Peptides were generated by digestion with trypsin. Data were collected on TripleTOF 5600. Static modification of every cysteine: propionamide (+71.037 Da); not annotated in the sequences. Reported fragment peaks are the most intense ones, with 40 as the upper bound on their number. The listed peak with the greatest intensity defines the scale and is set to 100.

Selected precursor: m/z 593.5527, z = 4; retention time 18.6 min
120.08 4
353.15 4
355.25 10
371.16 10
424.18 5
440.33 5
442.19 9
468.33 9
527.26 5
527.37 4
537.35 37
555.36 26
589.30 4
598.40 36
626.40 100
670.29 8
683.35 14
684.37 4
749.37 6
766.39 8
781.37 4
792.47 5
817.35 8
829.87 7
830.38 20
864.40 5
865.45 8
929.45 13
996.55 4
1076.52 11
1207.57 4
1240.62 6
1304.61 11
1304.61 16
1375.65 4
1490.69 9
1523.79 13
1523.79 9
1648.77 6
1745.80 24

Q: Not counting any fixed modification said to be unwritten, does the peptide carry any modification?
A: Yes, the peptide bears oxidation on M16.

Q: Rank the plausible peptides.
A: RVVISAPSADAPMFVM(+15.99)GVNHEK, 99%

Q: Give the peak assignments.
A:
y4: 527.26
y6: 683.35
y7: 830.38
y8: 929.45
y9: 1076.52
y10: 1207.57
y11: 1304.61
y12: 1375.65
y13: 1490.69
y14 2+: 781.37
y15: 1648.77
y16: 1745.80
b3: 355.25
b4: 468.33
b5: 555.36
b6: 626.40
b10: 996.55
y7-CH4SO: 766.39
y8-CH4SO: 865.45
y11-CH4SO: 1240.62
y16-H2O 2+: 864.40
b2-NH3 2+: 120.08
b5-H2O: 537.35
b8-H2O: 792.47
b15-H2O: 1523.79
a4: 440.33
a5: 527.37
a6: 598.40
prec-NH3 4+: 589.30
internal PSAD: 371.16
internal PSADA: 442.19

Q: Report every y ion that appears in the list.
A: y4, y6, y7, y8, y9, y10, y11, y12, y13, y14, y15 and y16.

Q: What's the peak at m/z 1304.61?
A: For m/z 1304.61, the assignment is y11: the last 11 residues (PMFVMGVNHEK), charge 1+.